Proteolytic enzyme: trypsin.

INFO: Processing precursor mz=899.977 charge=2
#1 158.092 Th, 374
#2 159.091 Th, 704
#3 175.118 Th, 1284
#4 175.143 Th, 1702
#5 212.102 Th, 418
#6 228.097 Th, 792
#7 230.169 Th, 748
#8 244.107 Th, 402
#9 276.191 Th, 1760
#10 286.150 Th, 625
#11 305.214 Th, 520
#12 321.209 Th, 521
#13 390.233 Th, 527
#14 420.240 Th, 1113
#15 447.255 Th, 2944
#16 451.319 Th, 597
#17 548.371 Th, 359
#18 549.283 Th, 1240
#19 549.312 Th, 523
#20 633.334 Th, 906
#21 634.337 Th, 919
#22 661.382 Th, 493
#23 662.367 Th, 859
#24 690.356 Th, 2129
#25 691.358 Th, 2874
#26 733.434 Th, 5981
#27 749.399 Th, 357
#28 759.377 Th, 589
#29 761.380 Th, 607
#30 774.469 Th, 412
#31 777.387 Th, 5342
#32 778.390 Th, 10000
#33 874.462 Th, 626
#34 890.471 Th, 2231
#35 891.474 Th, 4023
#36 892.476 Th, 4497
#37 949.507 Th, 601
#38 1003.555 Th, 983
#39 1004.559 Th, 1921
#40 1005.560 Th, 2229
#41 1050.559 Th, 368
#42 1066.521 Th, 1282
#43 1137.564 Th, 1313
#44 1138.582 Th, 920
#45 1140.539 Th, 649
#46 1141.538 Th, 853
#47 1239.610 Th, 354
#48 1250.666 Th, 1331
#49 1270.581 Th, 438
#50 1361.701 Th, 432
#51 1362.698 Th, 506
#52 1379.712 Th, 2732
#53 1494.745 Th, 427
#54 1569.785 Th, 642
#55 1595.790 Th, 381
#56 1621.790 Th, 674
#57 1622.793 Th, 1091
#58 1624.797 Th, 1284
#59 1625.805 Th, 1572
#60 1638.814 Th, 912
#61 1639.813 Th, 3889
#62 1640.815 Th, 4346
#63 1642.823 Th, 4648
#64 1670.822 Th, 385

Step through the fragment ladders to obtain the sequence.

Charge 2+ and m/z 899.977 put the neutral mass of the precursor at 1797.939 Da.

Take water plus a proton (19.018) as the start and read the y series from the C-terminus:
y1 175.118: +156.100 = R
y(n) 549.312: +374.194 = a gap of unknown composition
y(n) 733.434: +184.122 = a gap (could be A + L/I, in either order)
y(n) 949.507: +216.073 = a gap (could be D + T, or E + S, in either order)
y(n) 1050.559: +101.052 = T
y(n) 1379.712: +329.153 = a gap of unknown composition
Last y -> MH+ (whole peptide): 419.23 = D with the terminal +304.21

b series | from N-terminus | start H+ (1.007):
b1 420.240: +419.233 = D with the terminal +304.21
b2 549.283: +129.043 = E
b3 662.367: +113.084 = L/I
b4 749.399: +87.032 = S
b(n) 1066.521: +317.122 = a gap (could be M + W, in either order)
b(n) 1137.564: +71.043 = A

Between the cleavages of b 1137.564 and y 549.312, by the precursor mass: 113.08 = L/I

Partial sequence: (tmtpro)-DELST<gap 216.073>AL<gap 374.194>R. I and L are not distinguished.

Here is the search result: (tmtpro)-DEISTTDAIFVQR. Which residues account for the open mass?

216.073 = TD (calculated 216.075)
374.194 = FVQ (calculated 374.195)
The peptide's calculated mass is 1797.943 Da.

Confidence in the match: 0.99
Fragment assignments:
y1-NH3 158.092
y1 175.118
y2-NH3 286.150
intact tag 305.214
b1 420.240
b2 549.283
y4 549.312
b3 662.367
y12(2+) 690.356
y6 733.434
b4 749.399
y8 949.507
y9 1050.559
b7 1066.521
b8 1137.564
y12-H2O 1361.701
y12-NH3 1362.698
y12 1379.712